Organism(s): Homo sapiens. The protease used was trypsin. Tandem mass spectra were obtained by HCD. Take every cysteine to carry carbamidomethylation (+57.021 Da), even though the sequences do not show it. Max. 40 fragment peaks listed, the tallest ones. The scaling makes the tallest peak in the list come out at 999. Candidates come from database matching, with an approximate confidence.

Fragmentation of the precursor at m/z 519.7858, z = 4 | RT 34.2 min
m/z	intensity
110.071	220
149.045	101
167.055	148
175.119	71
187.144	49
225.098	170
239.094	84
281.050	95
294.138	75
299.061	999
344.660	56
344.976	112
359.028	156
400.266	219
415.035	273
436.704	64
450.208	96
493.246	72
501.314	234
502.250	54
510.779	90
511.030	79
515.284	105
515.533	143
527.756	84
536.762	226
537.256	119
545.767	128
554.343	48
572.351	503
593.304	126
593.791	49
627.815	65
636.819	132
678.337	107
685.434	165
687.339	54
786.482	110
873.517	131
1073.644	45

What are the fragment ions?
m/z 175.119: y1 +R
m/z 400.266: y3 +PK
m/z 501.314: y4 +T
m/z 572.351: y5 +A
m/z 685.434: y6 +L
m/z 786.482: y7 +T
m/z 873.517: y8 +S
m/z 225.098: b2 +HS
m/z 450.208: b4 +PQ
m/z 294.138: b5 2+ +H
m/z 344.660: b6 2+ +T
m/z 502.250: b9 2+ +TTL
m/z 545.767: b10 2+ +S
m/z 554.343: y5-H2O
m/z 436.704: b8-H2O 2+
m/z 493.246: b9-H2O 2+
m/z 536.762: b10-H2O 2+
m/z 537.256: b10-NH3 2+
m/z 593.304: b11-H2O 2+
m/z 593.791: b11-NH3 2+
m/z 636.819: b12-H2O 2+
m/z 687.339: b13-H2O 2+
m/z 515.284: p-H2O 4+
m/z 515.533: p-NH3 4+
m/z 110.071: immonium H

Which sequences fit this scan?
HSPQHTTTLSLSTLATPKR (99%)

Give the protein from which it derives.
Ephrin-B2 (EFNB2, P52799), residues 259 to 277.